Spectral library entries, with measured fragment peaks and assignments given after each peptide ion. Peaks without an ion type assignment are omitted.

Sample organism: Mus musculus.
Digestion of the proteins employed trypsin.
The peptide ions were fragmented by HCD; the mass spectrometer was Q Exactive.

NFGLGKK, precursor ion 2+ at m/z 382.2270
• 234.124=100% "a(2)"
• 120.081=66% "imm F"
• 502.336=53% "y(5)"
• 147.113=51% "y(1)"
• 129.103=43% "y(1)-H2O"
• 186.124=27% "int GK"
• 87.056=26% "a(1)"
• 86.097=25% "imm L/I"
• 262.119=20% "b(2)"
• 84.082=20% "imm K-NH3"
• 325.206=17% "y(6)++"
• 130.087=17% "y(1)-NH3"
• 373.715=14% "p-NH3++"
• 332.230=13% "y(3)"
• 445.314=6% "y(4)"
• 319.141=6% "b(3)"
• 275.209=4% "y(2)"
Estimated confidence: confident

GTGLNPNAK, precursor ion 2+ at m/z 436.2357
• 429.247=100% "y(4)"
• 131.082=77% "a(2)"
• 159.077=60% "b(2)"
• 86.097=50% "imm L/I"
• 543.290=49% "y(5)"
• 198.088=40% "b(3)-H2O"
• 143.118=29% "int GL-CO"
• 129.103=22% "y(1)-H2O"
• 74.061=22% "imm T"
• 427.230=22% "p-H2O++"
• 84.082=21% "imm K-NH3"
• 713.396=21% "y(7)"
• 147.113=21% "y(1)"
• 141.066=20% "b(2)-H2O"
• 87.056=17% "imm N"
• 212.103=12% "int NP"
• 218.151=11% "y(2)"
• 412.221=10% "y(4)-NH3"
• 283.141=10% "int PNA"
• 171.113=10% "int GL"
• 70.066=9% "imm P"
• 332.195=8% "y(3)"
• 526.266=8% "y(5)-NH3"
• 272.147=7% "y(5)++"
• 130.087=7% "y(1)-NH3"
• 216.099=7% "b(3)"
Estimated confidence: confident

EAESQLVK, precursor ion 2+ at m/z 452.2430
• 147.113=100% "y(1)"
• 102.056=57% "a(1)"
• 183.077=56% "b(2)-H2O"
• 574.358=47% "y(5)"
• 246.182=39% "y(2)"
• 130.087=38% "y(1)-NH3"
• 84.045=27% "imm E-H2O"
• 173.093=26% "a(2)"
• 359.266=24% "y(3)"
• 129.103=24% "y(1)-H2O"
• 312.120=20% "b(3)-H2O"
• 84.082=20% "imm K-NH3"
• 86.097=17% "imm L/I"
• 703.403=15% "y(6)"
• 329.183=14% "int SQL"
• 216.099=13% "int SQ"
• 685.388=11% "y(6)-H2O"
• 201.088=11% "b(2)"
• 72.082=10% "imm V"
• 527.210=10% "b(5)-H2O"
• 399.153=9% "b(4)-H2O"
• 640.296=8% "b(6)-H2O"
• 487.324=8% "y(4)"
• 470.298=7% "y(4)-NH3"
Estimated confidence: confident

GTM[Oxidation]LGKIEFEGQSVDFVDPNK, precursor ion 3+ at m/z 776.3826
• 358.209=100% "y(3)"
• 834.401=85% "y(7)"
• 1020.505=57% "y(9)"
• 933.470=35% "y(8)"
• 473.236=35% "y(4)"
• 719.377=33% "y(6)"
• 846.437=22% "b(8)"
• 572.301=20% "y(5)"
• 306.113=19% "b(3)"
• 1122.553=18% "b(10)"
• 993.504=17% "b(9)"
• 1205.583=17% "y(11)"
• 341.182=17% "y(3)-NH3"
• 359.205=16% "b(7)++"
• 717.396=13% "b(7)"
• 288.102=13% "b(3)-H2O"
• 697.837=13% "b(13)++"
• 277.120=12% "int EF"
Estimated confidence: confident